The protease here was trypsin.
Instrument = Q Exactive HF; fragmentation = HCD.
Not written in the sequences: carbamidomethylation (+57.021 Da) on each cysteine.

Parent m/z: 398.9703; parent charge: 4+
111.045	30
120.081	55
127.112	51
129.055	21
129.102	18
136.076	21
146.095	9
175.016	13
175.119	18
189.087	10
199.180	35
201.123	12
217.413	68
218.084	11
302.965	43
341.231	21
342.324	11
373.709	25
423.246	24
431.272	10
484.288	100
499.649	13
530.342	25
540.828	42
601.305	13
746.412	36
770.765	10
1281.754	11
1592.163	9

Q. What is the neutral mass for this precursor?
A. 1591.852 Da, found by subtracting 1.00728 from the m/z and multiplying the difference by 4.

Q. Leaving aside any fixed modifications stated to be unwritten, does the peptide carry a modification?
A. No, there is none to report.

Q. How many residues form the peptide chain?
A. Its length is 13 residues.

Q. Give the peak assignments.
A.
431.272  y3
530.342  y4
746.412  y6
373.709  y6^2+
423.246  y7^2+
341.231  b3
601.305  b5
129.102  y1-18
120.081  immonium F

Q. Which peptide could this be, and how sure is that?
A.
  ALRMEFVSEVQRK: 0.99

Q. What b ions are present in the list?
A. b3 and b5.

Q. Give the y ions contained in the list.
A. y3, y4, y6 and y7.